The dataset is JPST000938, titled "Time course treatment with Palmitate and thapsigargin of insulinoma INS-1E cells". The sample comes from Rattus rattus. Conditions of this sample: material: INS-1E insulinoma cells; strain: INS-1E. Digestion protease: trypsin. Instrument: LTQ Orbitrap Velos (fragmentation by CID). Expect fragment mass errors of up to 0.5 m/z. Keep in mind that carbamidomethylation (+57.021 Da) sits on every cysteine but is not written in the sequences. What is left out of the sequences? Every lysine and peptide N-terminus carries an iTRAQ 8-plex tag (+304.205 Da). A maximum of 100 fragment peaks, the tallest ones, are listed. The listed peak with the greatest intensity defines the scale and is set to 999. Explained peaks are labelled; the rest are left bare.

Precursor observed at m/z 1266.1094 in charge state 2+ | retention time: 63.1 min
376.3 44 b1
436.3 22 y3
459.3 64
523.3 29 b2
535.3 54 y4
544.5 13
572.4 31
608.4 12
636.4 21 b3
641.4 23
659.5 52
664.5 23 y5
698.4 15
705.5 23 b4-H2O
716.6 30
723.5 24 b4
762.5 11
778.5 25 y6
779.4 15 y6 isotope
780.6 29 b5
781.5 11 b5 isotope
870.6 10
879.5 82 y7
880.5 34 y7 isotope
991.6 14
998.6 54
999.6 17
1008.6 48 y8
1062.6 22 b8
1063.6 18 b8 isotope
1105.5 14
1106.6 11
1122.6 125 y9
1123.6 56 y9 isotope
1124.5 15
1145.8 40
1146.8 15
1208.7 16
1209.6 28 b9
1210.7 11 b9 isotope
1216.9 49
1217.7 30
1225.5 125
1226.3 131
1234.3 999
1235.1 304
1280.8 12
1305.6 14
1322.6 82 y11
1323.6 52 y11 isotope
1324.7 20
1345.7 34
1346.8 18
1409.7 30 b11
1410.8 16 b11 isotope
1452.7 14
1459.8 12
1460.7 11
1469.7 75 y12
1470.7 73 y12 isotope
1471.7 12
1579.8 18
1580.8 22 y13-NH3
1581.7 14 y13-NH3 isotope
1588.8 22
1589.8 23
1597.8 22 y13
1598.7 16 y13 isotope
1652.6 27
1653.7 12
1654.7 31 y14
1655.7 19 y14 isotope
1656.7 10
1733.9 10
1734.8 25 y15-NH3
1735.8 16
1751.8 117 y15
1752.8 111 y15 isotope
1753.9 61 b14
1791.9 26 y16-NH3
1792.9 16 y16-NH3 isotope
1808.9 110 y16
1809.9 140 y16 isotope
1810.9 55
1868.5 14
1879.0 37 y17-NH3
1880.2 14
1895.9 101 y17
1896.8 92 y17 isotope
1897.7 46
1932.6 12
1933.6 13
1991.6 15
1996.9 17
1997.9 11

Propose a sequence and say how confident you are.
AM[+15.9949]LSGPGQFAENETNEVNFR
Confidence: 99%
Other candidates: none

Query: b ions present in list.
b1, b2, b3, b4, b5, b8, b9, b11 and b14.

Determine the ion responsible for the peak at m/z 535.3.
The peak at m/z 535.3 is y4: the last 4 residues (VNFR), charge 1+.

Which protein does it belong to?
Elongin-C (Eloc, P83941, Rattus norvegicus), residues 44 to 63 (shared; other genes: 6).